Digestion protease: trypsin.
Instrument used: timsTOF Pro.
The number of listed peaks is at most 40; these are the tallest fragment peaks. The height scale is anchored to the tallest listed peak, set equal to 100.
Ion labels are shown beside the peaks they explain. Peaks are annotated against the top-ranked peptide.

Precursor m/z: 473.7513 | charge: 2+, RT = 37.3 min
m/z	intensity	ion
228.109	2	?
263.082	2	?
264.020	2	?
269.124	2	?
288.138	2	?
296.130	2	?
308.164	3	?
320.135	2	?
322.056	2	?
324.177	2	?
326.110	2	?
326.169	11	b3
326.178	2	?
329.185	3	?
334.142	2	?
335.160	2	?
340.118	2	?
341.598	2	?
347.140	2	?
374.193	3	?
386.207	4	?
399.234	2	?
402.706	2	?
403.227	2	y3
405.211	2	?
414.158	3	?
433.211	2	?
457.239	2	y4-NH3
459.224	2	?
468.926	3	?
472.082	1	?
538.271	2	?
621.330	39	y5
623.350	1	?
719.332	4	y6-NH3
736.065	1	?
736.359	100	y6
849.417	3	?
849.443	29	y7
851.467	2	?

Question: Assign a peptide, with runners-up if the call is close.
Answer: PIDFAVER
Certainty: 98%